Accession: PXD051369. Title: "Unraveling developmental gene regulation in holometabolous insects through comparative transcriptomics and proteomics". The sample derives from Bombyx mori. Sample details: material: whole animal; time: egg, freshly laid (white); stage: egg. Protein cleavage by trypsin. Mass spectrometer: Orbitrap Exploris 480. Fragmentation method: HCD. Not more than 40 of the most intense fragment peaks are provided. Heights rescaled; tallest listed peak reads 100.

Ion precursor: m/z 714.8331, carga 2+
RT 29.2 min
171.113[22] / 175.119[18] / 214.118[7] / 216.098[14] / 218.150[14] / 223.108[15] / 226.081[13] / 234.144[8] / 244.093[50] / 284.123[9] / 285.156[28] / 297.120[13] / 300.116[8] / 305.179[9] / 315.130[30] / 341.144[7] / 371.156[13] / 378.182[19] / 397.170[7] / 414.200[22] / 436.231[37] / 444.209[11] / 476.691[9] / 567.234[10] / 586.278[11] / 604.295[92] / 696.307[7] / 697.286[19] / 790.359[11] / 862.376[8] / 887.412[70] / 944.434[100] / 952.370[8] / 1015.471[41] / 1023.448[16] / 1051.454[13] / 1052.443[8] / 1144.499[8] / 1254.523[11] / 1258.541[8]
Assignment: AVNEAGPGEPSDASK (0.99)
Calculated monoisotopic mass: 1427.6529 Da; Intensity explained: 72%; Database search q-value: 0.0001; Protein match: Hemolin (A0A8R2M820); Organism: Bombyx mori
Fragment ions: 171.113 [b2+]; 214.118 [VN internal]; 216.098 [NE-CO internal]; 226.081 [NE-H2O internal]; 234.144 [y2+]; 244.093 [NE internal]; 284.123 [PGE internal]; 285.156 [b3+]; 297.120 [NEA-H2O internal]; 305.179 [y3+]; 315.130 [NEA internal]; 341.144 [GPGE internal]; 371.156 [GEPS internal]; 397.170 [b4-NH3+]; 414.200 [b4+]; 444.209 [y9++]; 586.278 [y6-H2O+]; 604.295 [y6+]; 790.359 [y8+]; 887.412 [y9+]; 944.434 [y10+]; 1015.471 [y11+]